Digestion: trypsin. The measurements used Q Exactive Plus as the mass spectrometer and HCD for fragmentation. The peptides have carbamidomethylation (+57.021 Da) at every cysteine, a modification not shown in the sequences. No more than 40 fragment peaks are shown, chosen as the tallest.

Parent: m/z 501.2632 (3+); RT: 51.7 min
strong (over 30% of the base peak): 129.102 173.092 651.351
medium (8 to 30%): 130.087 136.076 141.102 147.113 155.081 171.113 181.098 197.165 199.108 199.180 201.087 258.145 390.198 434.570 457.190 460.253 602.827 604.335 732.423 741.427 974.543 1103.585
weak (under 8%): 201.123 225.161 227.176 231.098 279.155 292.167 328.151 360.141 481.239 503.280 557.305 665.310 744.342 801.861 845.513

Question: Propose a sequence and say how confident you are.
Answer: AEPTEELKTLNEK 0.99

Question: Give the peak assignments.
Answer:
  129.102 y1-H2O
  130.087 y1-NH3
  147.113 y1
  171.113 internal-PT-CO
  173.092 a2
  181.098 internal-PT-H2O
  199.108 internal-PT
  201.087 b2
  231.098 internal-TE
  258.145 y2-H2O
  328.151 internal-EPT
  360.141 internal-TEE
  390.198 y3
  434.570 y11³⁺
  457.190 internal-EPTE
  503.280 y4
  602.827 y10²⁺
  604.335 y5
  651.351 y11²⁺
  732.423 y6
  845.513 y7
  974.543 y8
  1103.585 y9